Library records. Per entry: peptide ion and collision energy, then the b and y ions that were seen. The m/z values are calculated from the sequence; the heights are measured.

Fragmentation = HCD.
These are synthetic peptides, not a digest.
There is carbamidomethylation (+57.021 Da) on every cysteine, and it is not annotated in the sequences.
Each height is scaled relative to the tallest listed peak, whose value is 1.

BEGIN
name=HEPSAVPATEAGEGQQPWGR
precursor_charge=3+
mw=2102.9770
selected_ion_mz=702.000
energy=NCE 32
175.1190[0.06] "y1"; 232.1404[0.19] "y2"; 258.1399[0.03] "y4²⁺"; 267.1088[0.33] "b2"; 359.6796[0.08] "b7²⁺"
418.2197[0.05] "y3"; 445.7220[0.03] "b9²⁺"; 515.2725[0.65] "y4"; 522.2307[0.09] "b5"; 574.2725[0.02] "b12²⁺"
621.2991[1.00] "b6"; 643.3311[0.12] "y5"; 742.3499[0.04] "y14²⁺"; 771.3896[0.09] "y6"; 789.3890[0.14] "b8"
828.4111[0.36] "y7"; 890.4366[0.04] "b9"; 957.4537[0.11] "y8"; 1014.4752[0.46] "y9"; 1019.4792[0.09] "b10"
1085.5123[0.23] "y10"; 1090.5164[0.08] "b11"; 1147.5378[0.06] "b12"; 1214.5549[0.07] "y11"; 1276.5804[0.02] "b13"
1483.6924[0.03] "y14"
END

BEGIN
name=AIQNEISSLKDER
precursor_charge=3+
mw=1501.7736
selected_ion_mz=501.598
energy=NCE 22
185.1284[0.15] "b2"; 304.1616[0.08] "y2"; 313.1870[0.04] "b3"; 374.2034[0.01] "y6²⁺"; 417.7194[0.03] "y7²⁺"
474.2614[0.04] "y8²⁺"; 538.7828[0.03] "y9²⁺"; 595.8042[0.28] "y10²⁺"; 600.3170[0.01] "b11²⁺"; 659.8335[1.00] "y11²⁺"
716.3755[0.01] "y12²⁺"; 834.4316[0.01] "y7"
END

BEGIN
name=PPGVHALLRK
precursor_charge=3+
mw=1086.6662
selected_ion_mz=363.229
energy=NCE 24
147.1128[0.01] "y1"; 244.6344[0.16] "b5²⁺"; 280.1530[0.06] "b6²⁺"; 300.7132[0.05] "y5²⁺"; 303.2139[0.01] "y2"
351.2027[0.06] "b4"; 369.2427[0.11] "y6²⁺"; 416.2980[0.09] "y3"; 418.7769[0.03] "y7²⁺"; 447.2876[0.08] "y8²⁺"
488.2616[0.07] "b5"; 495.8140[1.00] "y9²⁺"; 529.3820[0.13] "y4"; 559.2987[0.02] "b6"; 600.4191[0.18] "y5"
737.4781[0.06] "y6"; 893.5679[0.02] "y8"
END

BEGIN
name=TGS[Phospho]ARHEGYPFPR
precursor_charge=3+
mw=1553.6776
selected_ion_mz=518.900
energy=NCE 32
159.0764[0.04] "b2"; 175.1190[0.04] "y1"; 258.6501[0.30] "y4²⁺"; 272.1717[0.13] "y2"; 340.1818[0.01] "y5²⁺"
419.2401[0.11] "y3"; 438.6716[0.02] "b8²⁺"; 501.7432[0.01] "y8²⁺"; 516.2929[1.00] "y4"; 579.7938[0.04] "y9²⁺"
615.3123[0.11] "y10²⁺"; 679.3562[0.12] "y5"; 698.8115[0.01] "y11²⁺"; 736.3777[0.19] "y6"; 865.4203[0.04] "y7"
876.3360[0.01] "b8"; 1002.4792[0.01] "y8"
END

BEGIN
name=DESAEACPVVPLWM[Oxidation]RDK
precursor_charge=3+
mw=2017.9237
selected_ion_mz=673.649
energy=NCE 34
147.1128[0.08] "y1"; 245.0768[0.64] "b2"; 283.1418[0.02] "y4²⁺"; 332.1089[0.15] "b3"; 376.1814[0.04] "y5²⁺"
403.1460[0.03] "b4"; 418.2408[0.03] "y3"; 481.2498[0.22] "y7²⁺"; 530.7841[0.10] "y8²⁺"; 532.1885[0.02] "b5"
565.2762[0.06] "y4"; 603.2256[0.02] "b6"; 628.8446[0.30] "y10²⁺"; 708.8600[0.14] "y11²⁺"; 744.3785[0.06] "y12²⁺"
751.3556[0.09] "y5"; 763.2563[0.02] "b7"; 808.8998[0.04] "y13²⁺"; 844.4184[0.04] "y14²⁺"; 864.4396[0.06] "y6"
887.9344[0.05] "y15²⁺"; 961.4924[1.00] "y7"; 1060.5608[0.17] "y8"; 1159.6293[0.05] "y9"; 1256.6820[0.31] "y10"
1416.7126[0.02] "y11"
END